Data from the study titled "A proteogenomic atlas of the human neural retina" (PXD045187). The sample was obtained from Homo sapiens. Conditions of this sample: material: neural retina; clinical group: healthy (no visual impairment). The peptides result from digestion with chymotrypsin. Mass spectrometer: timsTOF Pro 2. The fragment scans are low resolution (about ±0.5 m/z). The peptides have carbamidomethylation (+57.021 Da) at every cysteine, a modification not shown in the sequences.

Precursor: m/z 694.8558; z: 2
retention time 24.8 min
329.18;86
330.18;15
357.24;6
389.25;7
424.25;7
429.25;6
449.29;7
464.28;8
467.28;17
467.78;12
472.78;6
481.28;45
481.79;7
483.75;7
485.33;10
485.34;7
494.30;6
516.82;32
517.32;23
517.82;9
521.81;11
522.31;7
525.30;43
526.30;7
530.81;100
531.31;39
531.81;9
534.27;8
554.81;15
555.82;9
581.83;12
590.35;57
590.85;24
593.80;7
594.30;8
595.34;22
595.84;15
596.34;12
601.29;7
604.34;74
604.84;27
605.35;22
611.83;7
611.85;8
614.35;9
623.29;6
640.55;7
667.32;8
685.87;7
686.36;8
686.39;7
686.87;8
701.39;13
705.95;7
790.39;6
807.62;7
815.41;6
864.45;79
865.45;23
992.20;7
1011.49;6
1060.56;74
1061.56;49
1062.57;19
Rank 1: KLDKESYPVFY (near certain)
PTMs: none
Formula: C67H97N13O19
Explained intensity: 55%
Protein match: Endoplasmic reticulum resident protein 29 (ERP29, P30040)
Observed mass: 1387.697 Da
Stretches of unproven order: K1-D3
Interpreted peaks: y2 or a3 329.18 | b3 357.24 | b4-H2O 467.28 | b8++ 481.28 | b4 485.33 | y8++ 516.82 | y4 525.30 | y4 isotope 526.30 | b9++ 530.81 | b10++ 604.34 | b5 614.35 | parent-H2O++ 685.87 | b6 701.39 | b7 864.45 | b7 isotope 865.45 | b9 1060.56 | b9 isotope 1061.56